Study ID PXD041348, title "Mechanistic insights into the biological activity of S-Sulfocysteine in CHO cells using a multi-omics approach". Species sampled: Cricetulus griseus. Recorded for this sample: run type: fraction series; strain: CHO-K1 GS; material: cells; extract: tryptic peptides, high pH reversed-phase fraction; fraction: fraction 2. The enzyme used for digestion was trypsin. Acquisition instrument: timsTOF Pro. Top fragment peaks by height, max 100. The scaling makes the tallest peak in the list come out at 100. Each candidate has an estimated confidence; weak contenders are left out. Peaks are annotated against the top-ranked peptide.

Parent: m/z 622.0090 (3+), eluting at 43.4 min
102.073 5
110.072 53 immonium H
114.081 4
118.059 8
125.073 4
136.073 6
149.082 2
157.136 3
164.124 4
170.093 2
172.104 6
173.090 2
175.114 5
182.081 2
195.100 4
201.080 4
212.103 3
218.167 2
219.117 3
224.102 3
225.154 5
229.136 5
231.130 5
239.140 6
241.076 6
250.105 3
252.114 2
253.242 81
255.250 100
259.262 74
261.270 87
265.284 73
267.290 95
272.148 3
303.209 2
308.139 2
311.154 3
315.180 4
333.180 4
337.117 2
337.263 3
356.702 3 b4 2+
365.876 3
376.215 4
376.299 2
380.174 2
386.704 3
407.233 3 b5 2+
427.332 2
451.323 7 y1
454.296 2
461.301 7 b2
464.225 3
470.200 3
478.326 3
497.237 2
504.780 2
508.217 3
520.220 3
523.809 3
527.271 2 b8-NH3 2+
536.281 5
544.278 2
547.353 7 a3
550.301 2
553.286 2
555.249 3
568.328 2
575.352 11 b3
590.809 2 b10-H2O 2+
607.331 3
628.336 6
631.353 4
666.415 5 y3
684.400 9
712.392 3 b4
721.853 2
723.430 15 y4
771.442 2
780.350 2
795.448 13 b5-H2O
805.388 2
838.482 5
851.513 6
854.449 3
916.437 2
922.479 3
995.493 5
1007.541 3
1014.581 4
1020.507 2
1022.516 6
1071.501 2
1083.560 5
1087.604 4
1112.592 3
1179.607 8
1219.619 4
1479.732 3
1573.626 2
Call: [TMTpro]-VGNHTAEGAGTNK[TMTpro] [highly likely]
PTMs: a TMTpro tag on the N-terminus and a TMTpro tag on K13
Protein match: Double-stranded RNA-binding protein Staufen homolog 1 (Stau1, A0A8C2M1P2)
Observed mass: 1863.005 Da